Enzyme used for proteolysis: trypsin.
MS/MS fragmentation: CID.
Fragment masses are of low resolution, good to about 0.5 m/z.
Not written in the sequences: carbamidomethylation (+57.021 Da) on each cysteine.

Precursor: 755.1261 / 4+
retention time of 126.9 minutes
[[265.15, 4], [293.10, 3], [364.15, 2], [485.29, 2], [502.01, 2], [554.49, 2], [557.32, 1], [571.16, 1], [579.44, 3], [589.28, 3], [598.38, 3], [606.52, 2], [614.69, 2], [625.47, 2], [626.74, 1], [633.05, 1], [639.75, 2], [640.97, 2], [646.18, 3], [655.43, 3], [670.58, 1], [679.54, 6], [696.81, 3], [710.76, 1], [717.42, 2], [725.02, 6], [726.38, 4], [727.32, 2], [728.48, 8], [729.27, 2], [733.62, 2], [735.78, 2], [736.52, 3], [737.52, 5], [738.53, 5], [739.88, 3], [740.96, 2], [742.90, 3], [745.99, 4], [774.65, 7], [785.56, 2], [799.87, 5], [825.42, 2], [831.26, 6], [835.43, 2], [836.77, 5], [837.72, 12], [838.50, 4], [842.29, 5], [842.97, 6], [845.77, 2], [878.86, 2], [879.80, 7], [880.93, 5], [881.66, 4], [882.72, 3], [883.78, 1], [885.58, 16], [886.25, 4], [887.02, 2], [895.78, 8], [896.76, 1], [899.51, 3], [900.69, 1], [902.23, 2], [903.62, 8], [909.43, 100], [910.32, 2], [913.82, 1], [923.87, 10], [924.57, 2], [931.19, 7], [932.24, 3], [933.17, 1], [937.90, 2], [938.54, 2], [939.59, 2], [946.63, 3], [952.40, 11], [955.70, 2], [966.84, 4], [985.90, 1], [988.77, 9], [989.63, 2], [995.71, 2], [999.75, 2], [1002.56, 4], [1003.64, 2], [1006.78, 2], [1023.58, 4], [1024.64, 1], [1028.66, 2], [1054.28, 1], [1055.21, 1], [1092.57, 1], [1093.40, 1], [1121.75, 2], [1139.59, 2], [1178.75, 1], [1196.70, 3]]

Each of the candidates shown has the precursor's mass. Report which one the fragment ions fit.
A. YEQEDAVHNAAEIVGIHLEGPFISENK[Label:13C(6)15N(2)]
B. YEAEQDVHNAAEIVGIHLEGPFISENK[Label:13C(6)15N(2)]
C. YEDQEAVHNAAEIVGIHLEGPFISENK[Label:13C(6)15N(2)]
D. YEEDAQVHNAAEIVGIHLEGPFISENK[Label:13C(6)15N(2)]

Answer: B
Count the b and y ions that match: 31 for A, 34 for B, 31 for C and 31 for D.

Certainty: firm, 99%
Fragment matches:
- y5, 598.38
- y8, 899.51
- y13++, 725.02
- y14++, 774.65
- y17++, 931.19
- y19++, 1023.58
- y24+++, 885.58
- y25+++, 909.43
- y26+++, 952.40
- b2, 293.10
- b13++, 735.78
- a2, 265.15
- y8 isotope, 900.69